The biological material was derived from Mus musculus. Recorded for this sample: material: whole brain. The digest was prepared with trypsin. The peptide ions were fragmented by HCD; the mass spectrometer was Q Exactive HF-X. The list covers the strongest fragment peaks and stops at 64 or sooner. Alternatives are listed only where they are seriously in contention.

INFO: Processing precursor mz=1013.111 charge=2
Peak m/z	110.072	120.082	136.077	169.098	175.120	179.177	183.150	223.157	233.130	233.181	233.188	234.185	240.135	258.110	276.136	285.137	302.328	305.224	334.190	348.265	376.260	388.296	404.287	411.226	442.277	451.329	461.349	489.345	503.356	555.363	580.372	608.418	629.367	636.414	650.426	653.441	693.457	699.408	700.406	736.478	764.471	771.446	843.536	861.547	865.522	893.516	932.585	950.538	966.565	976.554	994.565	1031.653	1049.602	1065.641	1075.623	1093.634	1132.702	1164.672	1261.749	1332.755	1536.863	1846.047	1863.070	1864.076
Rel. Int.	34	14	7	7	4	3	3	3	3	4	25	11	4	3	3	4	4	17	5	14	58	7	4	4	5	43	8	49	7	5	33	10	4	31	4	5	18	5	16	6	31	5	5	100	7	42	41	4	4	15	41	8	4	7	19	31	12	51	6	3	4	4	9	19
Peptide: (tmtpro)-ALFQETVAPAIEK(tmtpro)
Estimated probability: 0.99
Elemental formula: C81[13C]14H155N17[15N]4O26
Monoisotopic mass: 2024.1803 Da
Cleavages seen: 11 of 12
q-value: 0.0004
Residues whose order the peaks leave open: P9-A10
Labelled peaks: 120.082 (imm F); 169.098 (internal AP); 240.135 (internal APA); 258.110 (internal QE); 276.136 (internal FQ); 348.265 (a1); 376.260 (b1); 411.226 (internal PAIE); 451.329 (y1); 461.349 (a2); 489.345 (b2); 580.372 (y2); 608.418 (a3); 636.414 (b3); 693.457 (y3); 736.478 (a4); 764.471 (b4); 843.536 (y5-H2O); 861.547 (y5); 865.522 (a5); 893.516 (b5); 932.585 (y6); 966.565 (a6); 976.554 (b6-H2O); 994.565 (b6); 1031.653 (y7); 1065.641 (a7); 1075.623 (b7-H2O); 1093.634 (b7); 1132.702 (y8); 1164.672 (b8); 1261.749 (y9); 1332.755 (b10); 1536.863 (y11)